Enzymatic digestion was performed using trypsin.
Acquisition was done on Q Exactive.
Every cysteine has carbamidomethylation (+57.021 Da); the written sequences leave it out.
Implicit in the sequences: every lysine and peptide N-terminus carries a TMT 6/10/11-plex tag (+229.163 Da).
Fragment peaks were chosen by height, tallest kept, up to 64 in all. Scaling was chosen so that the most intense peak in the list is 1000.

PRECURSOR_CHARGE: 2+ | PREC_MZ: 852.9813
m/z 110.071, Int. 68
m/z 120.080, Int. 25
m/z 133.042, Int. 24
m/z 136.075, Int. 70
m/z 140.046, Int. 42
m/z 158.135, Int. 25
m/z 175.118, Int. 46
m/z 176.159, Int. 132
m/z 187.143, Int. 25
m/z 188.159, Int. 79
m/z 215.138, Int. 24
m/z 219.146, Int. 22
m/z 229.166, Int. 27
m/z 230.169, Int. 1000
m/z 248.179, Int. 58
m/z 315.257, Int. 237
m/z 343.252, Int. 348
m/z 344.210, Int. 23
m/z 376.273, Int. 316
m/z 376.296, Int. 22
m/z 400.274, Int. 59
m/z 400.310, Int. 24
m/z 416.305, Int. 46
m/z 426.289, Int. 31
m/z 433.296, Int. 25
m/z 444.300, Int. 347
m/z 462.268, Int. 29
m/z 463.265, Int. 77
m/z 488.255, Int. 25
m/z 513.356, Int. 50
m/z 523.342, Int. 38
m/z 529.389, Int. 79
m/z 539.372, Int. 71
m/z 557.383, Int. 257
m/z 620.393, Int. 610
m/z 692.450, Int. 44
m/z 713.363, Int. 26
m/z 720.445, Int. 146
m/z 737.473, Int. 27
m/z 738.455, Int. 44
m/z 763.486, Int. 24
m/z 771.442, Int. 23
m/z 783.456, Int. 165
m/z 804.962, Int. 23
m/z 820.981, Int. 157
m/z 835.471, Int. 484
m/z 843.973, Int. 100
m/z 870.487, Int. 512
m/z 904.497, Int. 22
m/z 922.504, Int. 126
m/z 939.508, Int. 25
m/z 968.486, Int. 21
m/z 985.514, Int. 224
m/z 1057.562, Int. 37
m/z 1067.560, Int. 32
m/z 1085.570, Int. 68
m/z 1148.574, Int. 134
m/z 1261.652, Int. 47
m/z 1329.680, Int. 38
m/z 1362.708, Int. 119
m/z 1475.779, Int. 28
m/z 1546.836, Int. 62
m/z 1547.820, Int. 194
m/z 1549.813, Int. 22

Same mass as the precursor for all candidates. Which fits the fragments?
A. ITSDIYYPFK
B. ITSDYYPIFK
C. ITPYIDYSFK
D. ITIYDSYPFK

Answer: D (ITIYDSYPFK). Number of matched b and y ions: 11 for A, 7 for B, 7 for C and 17 for D.

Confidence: 99%
Annotation: 376.273 y(1), 523.342 y(2), 620.393 y(3), 783.456 y(4), 870.487 y(5), 985.514 y(6), 1148.574 y(7), 1261.652 y(8), 1362.708 y(9), 343.252 b(1), 444.300 b(2), 557.383 b(3), 720.445 b(4), 835.471 b(5), 922.504 b(6), 1085.570 b(7), 1329.680 b(9), 968.486 y(6)-17, 426.289 b(2)-18, 539.372 b(3)-18, 904.497 b(6)-18, 1067.560 b(7)-18, 315.257 a(1), 416.305 a(2), 529.389 a(3), 692.450 a(4), 843.973 precursor-18(2+), 187.143 internal TI-28, 215.138 internal TI, 120.080 imm(F), 136.075 imm(Y), 230.169 intact tag